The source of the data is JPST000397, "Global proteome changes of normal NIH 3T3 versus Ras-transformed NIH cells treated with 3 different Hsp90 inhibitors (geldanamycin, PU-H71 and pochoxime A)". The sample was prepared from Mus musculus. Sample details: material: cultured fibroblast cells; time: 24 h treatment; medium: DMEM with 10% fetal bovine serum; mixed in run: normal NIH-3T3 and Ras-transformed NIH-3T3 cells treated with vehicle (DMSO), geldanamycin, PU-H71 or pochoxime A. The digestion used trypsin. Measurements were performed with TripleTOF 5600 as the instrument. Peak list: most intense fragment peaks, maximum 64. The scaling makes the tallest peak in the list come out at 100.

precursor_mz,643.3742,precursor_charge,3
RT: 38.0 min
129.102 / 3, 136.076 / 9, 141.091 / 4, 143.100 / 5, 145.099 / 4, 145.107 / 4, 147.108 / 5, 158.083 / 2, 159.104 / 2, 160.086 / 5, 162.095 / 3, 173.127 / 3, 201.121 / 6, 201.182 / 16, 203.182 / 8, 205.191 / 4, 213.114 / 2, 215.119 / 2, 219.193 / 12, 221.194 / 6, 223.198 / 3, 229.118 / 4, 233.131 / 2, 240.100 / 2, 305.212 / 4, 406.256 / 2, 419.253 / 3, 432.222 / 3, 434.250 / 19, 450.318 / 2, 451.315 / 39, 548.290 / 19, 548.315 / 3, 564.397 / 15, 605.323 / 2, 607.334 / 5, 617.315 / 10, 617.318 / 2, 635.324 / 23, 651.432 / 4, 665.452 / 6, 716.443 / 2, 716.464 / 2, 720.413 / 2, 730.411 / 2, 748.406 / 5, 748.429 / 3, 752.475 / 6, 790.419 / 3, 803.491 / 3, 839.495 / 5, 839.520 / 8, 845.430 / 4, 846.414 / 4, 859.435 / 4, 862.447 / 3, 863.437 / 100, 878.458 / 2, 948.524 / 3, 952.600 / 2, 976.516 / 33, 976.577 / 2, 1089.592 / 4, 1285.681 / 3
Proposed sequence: [iTRAQ8plex]-ENSIDILSSTIK[iTRAQ8plex]
Match probability: 0.99
Elemental formula: C70[13C]14H146N20[15N]2O28
Precursor error: -4.1 ppm
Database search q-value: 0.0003
Protein: CXXC motif containing zinc binding protein (Czib, Q8BHG2)
Species: Mus musculus
Observed mass: 1927.101 Da
Matched peaks: 173.13 int. SI-CO | 201.12 int. SI | 229.12 int. ID | 305.21 cleaved tag | 406.26 a1 | 434.25 b1 | 451.32 y1 | 548.29 b2 | 564.40 y2 | 607.33 a3 | 617.32 b3-H2O | 635.32 b3 | 665.45 y3 | 720.41 a4 | 748.41 b4 | 752.48 y4 | 845.43 b5-H2O | 846.41 b5-NH3 | 863.44 b5 | 948.52 a6 | 952.60 y6 | 976.52 b6 | 1089.59 b7